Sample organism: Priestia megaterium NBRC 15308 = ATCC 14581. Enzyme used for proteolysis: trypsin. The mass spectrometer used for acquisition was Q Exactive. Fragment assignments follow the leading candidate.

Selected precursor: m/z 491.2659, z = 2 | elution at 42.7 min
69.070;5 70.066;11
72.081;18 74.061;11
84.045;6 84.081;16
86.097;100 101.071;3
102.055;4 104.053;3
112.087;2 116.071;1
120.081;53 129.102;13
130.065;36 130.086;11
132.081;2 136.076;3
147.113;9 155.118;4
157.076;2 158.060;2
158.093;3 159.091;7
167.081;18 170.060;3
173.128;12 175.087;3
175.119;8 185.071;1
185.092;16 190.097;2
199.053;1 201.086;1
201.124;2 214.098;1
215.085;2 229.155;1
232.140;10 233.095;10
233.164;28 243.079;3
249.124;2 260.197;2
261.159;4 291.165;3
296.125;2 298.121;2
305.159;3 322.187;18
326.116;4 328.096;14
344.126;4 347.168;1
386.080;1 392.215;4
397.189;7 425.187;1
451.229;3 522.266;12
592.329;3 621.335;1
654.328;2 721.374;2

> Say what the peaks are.
L/I immonium 86.097, F immonium 120.081, a(2) 233.164, K-NH3 immonium 84.081, y(1)-H2O 129.102, int. SL-CO 173.128, y(1)-NH3 130.086, T immonium 74.061, y(1) 147.113, E-H2O immonium 84.045, E immonium 102.055, y(4) 392.215, b(2) 261.159, y(6) 592.329, y(3) 291.165, int. SL 201.124, y(7) 721.374

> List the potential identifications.
IFESLTGSK
How sure: secure

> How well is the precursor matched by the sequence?
-0.6 ppm, based on a calculated m/z of 491.2662.

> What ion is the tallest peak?
m/z 86.097 = L/I immonium; the immonium ion of leucine or isoleucine.

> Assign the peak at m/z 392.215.
The ion y(4) gives the peak at m/z 392.215; it corresponds to the last 4 residues (TGSK), charge 1+.